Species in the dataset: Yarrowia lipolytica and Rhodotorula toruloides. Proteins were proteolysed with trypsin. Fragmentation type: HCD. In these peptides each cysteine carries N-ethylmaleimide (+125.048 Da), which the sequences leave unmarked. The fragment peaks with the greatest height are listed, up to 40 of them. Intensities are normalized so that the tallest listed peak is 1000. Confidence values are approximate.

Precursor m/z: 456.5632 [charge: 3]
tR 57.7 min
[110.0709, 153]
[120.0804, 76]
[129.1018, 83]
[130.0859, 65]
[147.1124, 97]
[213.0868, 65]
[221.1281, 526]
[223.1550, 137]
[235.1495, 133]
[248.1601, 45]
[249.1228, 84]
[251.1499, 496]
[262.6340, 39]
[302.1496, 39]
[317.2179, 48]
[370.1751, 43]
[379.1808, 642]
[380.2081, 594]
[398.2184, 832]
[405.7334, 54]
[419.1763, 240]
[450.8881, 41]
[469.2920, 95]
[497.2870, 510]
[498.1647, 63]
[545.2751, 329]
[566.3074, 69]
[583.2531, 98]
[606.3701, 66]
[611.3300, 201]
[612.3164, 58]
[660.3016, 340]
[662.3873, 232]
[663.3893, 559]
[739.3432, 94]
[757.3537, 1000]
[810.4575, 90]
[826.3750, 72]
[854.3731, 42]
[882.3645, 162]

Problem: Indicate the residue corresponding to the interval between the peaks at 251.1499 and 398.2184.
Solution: A difference of 147.0685 is observed; it matches phenylalanine (F), residue mass 147.0684.

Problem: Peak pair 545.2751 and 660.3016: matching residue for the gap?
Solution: Gap of 115.0265 observed, consistent with residue mass 115.0269 for aspartate (D).

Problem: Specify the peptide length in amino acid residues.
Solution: Peptide length = 11 residues.

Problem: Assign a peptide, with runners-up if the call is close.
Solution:
#1 HLFVNPDCGLK, confident, 99%

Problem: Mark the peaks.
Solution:
  110.0709 imm(H)
  120.0804 imm(F)
  129.1018 y1-H2O
  130.0859 y1-NH3
  147.1124 y1
  213.0868 internal PD
  223.1550 a2
  251.1499 b2
  317.2179 y3
  370.1751 y6-H2O^2+
  379.1808 y6^2+
  380.2081 b3-H2O
  398.2184 b3
  450.8881 precursor-NH3^3+
  469.2920 a4
  497.2870 b4
  498.1647 internal PDCG
  545.2751 y4
  611.3300 b5
  660.3016 y5
  739.3432 y6-H2O
  757.3537 y6
  854.3731 y7-NH3

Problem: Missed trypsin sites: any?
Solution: There are none.